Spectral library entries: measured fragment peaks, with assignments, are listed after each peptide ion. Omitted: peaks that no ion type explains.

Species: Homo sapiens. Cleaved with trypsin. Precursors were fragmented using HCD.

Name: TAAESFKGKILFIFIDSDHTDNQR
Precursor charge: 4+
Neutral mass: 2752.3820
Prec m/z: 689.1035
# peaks
m/z 110.0712, h 112, label H immonium
m/z 120.0809, h 284, label F immonium
m/z 145.0972, h 977, label a2
m/z 173.0921, h 870, label b2
m/z 201.0873, h 185, label int(AE)
m/z 233.1643, h 456, label int(LF-CO)
m/z 244.1292, h 221, label b3
m/z 261.1596, h 367, label int(LF)
m/z 373.1699, h 77, label b4
m/z 374.2442, h 76, label int(ILF)
m/z 376.6762, h 84, label y6-H2O^2
m/z 385.6805, h 190, label y6^2
m/z 408.2286, h 97, label int(FIF)
m/z 417.2221, h 310, label y3
m/z 477.7053, h 156, label y8-H2O^2
m/z 486.7105, h 230, label y8^2
m/z 532.2498, h 173, label y4
m/z 535.2159, h 73, label y9-H2O^2
m/z 544.2260, h 230, label y9^2
m/z 600.7662, h 294, label y10^2
m/z 633.2911, h 369, label y5
m/z 646.0822, h 68, label y22^4
m/z 665.2947, h 180, label y11-H2O^2
m/z 665.7870, h 89, label y11-NH3^2
m/z 674.2982, h 859, label y11^2
m/z 716.3838, h 84, label y18^3
m/z 722.3328, h 73, label y12-NH3^2
m/z 730.8428, h 524, label y12^2
m/z 765.3997, h 102, label y19^3
m/z 770.3522, h 370, label y6
m/z 794.4199, h 185, label y20^3
m/z 804.3729, h 415, label y13^2
m/z 837.4288, h 146, label y21^3
m/z 860.9174, h 188, label y14^2
m/z 861.1044, h 499, label y22^3
m/z 861.4363, h 1000, label y22^3 iso1
m/z 884.7924, h 119, label y23^3
m/z 917.4531, h 74, label y15^2
m/z 917.9615, h 111, label y15^2 iso1
m/z 920.4763, h 105, label b9
m/z 972.4120, h 236, label y8
m/z 1010.0172, h 79, label y17^2
m/z 1010.5194, h 176, label y17^2 iso1
m/z 1087.4418, h 375, label y9
m/z 1200.5227, h 191, label y10
m/z 1347.5917, h 185, label y11
//
Confidence: 99%